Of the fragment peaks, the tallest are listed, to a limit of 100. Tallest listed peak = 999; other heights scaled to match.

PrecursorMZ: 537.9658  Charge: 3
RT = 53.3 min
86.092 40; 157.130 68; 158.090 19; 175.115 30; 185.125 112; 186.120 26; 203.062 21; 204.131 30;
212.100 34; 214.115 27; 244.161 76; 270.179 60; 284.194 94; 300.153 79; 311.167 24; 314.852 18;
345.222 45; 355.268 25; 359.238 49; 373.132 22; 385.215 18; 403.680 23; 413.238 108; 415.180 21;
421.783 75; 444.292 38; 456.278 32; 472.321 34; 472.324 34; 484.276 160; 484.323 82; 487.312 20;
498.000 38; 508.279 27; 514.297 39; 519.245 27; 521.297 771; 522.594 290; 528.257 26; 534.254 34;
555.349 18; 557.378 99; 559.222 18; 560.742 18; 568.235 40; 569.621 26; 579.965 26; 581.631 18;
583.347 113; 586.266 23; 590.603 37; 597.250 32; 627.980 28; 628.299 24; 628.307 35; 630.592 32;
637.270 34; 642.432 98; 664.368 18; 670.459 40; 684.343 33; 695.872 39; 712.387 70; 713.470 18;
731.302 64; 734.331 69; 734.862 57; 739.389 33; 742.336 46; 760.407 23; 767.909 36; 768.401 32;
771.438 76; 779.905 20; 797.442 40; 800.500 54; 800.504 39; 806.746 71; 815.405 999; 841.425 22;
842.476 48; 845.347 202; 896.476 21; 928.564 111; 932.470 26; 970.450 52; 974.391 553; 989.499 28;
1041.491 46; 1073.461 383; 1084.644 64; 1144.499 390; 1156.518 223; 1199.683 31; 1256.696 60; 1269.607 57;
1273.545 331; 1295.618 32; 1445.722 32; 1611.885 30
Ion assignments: 359.24 (y3+), 472.32 (y4+), 642.43 (y6+), 713.47 (y7+), 800.50 (y8+), 928.56 (y9+), 1084.64 (y11+), 1199.68 (y12+), 1256.70 (y13+), 664.37 (y14++), 214.12 (b3+), 684.34 (b9+), 970.45 (b12+), 158.09 (y1-NH3+), 1611.89 (prec+)
Peptide: VGGAAGDGVQSAGLIIAR (prob. 0.90)
Mods: none | Chemical formula: C68H118N22O23 | Mass error: +1.0 ppm | Backbone bonds with an ion: 11 of 17 | Measured neutral mass: 1610.876 Da | Residues the ladder does not order: V1-G3, G8-V9, G13-L14, I16-R18

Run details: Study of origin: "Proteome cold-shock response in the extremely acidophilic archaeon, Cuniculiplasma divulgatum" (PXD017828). The sample is from Cuniculiplasma divulgatum. Cells bead-beaten in ammonium bicarbonate with protease inhibitors; RapiGest denaturation, DTT/iodoacetamide, overnight trypsin digestion; glycophosphorylase B standard spiked; nanoACQUITY UPLC with SYNAPT G2-Si label-free quantification. Sample details: strain: S5 (JCM 30642T); material: cells; medium: modified DSMZ medium 88. Proteins were subjected to digestion with trypsin.